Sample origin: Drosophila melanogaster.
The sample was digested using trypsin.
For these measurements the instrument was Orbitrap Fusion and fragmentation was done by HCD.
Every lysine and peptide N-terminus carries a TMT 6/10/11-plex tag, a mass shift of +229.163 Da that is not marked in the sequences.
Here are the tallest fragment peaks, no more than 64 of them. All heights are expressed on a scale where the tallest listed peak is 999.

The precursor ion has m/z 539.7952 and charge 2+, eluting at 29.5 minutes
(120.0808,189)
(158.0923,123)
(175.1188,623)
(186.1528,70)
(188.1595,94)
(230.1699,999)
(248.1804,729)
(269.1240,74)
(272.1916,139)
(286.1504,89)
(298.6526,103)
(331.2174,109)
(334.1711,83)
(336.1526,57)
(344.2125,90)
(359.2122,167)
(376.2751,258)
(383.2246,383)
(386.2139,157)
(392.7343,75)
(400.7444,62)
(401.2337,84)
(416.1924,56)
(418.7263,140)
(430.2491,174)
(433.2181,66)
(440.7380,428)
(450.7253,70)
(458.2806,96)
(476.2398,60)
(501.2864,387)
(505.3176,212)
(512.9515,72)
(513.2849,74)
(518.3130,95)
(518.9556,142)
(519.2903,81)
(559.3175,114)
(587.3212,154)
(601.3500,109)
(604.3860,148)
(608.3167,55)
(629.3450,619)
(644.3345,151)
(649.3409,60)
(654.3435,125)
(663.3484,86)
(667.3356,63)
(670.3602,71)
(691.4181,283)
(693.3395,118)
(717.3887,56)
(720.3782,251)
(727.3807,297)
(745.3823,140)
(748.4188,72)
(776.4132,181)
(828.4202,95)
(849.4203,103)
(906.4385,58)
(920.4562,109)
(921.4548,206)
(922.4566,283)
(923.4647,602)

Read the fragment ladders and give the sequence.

Precursor: m/z 539.7952; charge: 2+; neutral mass: 1077.576 Da.

y-ion ladder, read starting at the C-terminus, from H2O plus a proton (19.018):
y1 175.1188: +156.1010 = R
y? 649.3409: +474.2221 = a gap, left open
y? 720.3782: +71.0373 = A
From the last y ion up to MH+: 358.20 = E with the terminal +229.16

Stepping through the b ions from the N-terminus, beginning from a proton (1.007):
b1 359.2122: +358.2049 = E with the terminal +229.16
b2 430.2491: +71.0369 = A
b3 501.2864: +71.0373 = A
b4 629.3450: +128.0586 = Q
b5 776.4132: +147.0682 = F
From the last b ion to the whole peptide (MH+, less water): 284.16 = a gap (could be Q + R, in either order)

Between the cleavages of b 776.4132 and y 175.1188, by the precursor mass: 128.06 = Q

EAAQFQR matches; calculated mass 1077.577 Da.

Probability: 0.99
Explained peaks: 175.1188 is y1 | 649.3409 is y5 | 720.3782 is y6 | 359.2122 is b1 | 430.2491 is b2 | 501.2864 is b3 | 629.3450 is b4 | 776.4132 is b5 | 158.0923 is y1-NH3 | 286.1504 is y2-NH3 | 433.2181 is y3-NH3 | 331.2174 is a1 | 601.3500 is a4 | 748.4188 is a5 | 120.0808 is immonium F | 230.1699 is cleaved tag